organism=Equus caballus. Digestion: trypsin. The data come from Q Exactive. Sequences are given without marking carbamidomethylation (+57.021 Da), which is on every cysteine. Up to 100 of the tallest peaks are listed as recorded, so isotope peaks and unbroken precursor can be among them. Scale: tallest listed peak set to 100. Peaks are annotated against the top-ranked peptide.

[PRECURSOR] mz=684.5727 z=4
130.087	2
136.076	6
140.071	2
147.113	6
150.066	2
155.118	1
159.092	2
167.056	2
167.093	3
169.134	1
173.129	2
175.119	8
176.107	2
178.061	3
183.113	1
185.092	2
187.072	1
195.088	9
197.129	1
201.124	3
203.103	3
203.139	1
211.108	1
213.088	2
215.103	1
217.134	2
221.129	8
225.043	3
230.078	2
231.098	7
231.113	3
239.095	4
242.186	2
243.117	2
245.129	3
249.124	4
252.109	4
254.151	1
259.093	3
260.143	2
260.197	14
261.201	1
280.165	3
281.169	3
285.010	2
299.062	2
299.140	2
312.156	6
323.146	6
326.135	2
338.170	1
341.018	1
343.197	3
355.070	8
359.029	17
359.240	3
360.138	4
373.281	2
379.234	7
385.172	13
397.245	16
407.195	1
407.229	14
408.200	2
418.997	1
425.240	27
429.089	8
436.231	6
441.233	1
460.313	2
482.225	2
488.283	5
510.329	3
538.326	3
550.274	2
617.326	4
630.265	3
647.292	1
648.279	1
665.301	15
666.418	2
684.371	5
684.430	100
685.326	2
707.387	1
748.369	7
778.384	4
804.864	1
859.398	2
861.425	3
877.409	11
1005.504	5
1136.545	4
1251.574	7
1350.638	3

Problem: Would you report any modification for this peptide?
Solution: The answer is no.

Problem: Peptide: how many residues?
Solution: Residue count: 24.

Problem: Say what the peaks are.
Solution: y1 175.119, y3 359.240, y4 488.283, y5 617.326, y6 748.369, y7 877.409, y8 1005.504, y9 1136.545, y10 1251.574, y11 1350.638, y13++ 804.864, b2 195.088, b3 252.109, b4 323.146, b5 436.231, b6 550.274, b7 665.301, b8 778.384, y7-H2O 859.398, b7-H2O 647.292, b7-NH3 648.279, b9-H2O 861.425, a2 167.093, internal TEE 360.138

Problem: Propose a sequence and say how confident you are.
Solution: GHGAINDLTFTEEVDMKEMEEALR (prob. 0.99)